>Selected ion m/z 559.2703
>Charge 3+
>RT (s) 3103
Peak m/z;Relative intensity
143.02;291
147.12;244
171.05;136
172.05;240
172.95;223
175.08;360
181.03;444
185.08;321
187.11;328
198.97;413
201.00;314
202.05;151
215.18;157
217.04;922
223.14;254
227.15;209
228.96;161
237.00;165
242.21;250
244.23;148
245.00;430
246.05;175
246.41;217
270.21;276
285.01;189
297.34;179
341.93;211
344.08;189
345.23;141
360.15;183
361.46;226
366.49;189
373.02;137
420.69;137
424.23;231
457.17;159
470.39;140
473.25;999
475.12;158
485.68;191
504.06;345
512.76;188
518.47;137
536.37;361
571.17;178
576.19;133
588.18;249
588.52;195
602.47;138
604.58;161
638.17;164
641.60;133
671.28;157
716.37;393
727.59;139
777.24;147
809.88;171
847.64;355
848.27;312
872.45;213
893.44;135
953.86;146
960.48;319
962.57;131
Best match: DEDDLQLMKDLGQR (confident)
Mods: none | Monoisotopic mass: 1674.7883 Da | Precursor mass error: +0.5 ppm | Intensity explained: 28% | Bonds covered: 8 of 13 | Source protein: Nucleolar complex protein 3 homolog (NOC3L, Q8WTT2) | Residues: 93-106 | Cleavage: one end was not made by the enzyme
Peaks accounted for:
| m/z | ion |
|---|---|
| 175.08 | y1 |
| 217.04 | a2 |
| 245.00 | b2 |
| 360.15 | y3 |
| 424.23 | y7++ |
| 473.25 | y4 |
| 475.12 | b4 |
| 588.18 | b5 or y5 |
| 602.47 | b10++ |
| 716.37 | y6 |
| 960.48 | y8 |

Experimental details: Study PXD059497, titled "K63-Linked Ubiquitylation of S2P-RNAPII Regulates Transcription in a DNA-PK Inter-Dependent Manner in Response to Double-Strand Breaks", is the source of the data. The sample derives from Homo sapiens. The sample: strain: U2OS; material: cell lysate immunoprecipitate; treatment: neocarzinostatin; time: 2 h; antibody: control IgG; extract: immunoprecipitation, on-bead digestion. Protease: trypsin. Acquisition details: instrument Orbitrap Fusion Lumos, fragmentation HCD. The fragment scans are low resolution (about ±0.5 m/z).